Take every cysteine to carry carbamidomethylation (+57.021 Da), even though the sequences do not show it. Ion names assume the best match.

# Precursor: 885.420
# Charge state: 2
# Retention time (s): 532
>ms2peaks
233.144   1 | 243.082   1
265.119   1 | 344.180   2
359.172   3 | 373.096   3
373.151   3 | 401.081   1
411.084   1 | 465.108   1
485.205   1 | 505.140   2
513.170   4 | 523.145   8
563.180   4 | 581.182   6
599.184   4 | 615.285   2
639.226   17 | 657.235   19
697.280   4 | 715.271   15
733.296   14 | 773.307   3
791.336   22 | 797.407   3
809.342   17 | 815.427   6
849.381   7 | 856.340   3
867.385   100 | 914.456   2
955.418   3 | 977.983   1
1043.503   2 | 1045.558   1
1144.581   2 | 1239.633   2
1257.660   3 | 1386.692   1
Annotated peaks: {"955.418": "y8", "344.180": "b3", "815.427": "b8", "1144.581": "b11", "1257.660": "b12", "1386.692": "b13", "797.407": "b8-H2O", "1239.633": "b12-H2O"}
Best match: IETPSSTVVETIEYDS
Confidence: very likely
Modifications: none | Monoisotopic mass: 1768.8255 Da | Share of listed intensity explained: 7% | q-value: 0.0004 | Source protein: Probable plastid-lipid-associated protein 13, chloroplastic (PAP13, Q8S9M1) | Residues: 284-299 | Organism: Arabidopsis thaliana | Measured neutral mass: 1768.825 Da

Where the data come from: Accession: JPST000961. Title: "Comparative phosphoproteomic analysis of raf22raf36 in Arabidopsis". Species: Arabidopsis thaliana. Protease for the digest: trypsin. Data were collected on TripleTOF 5600.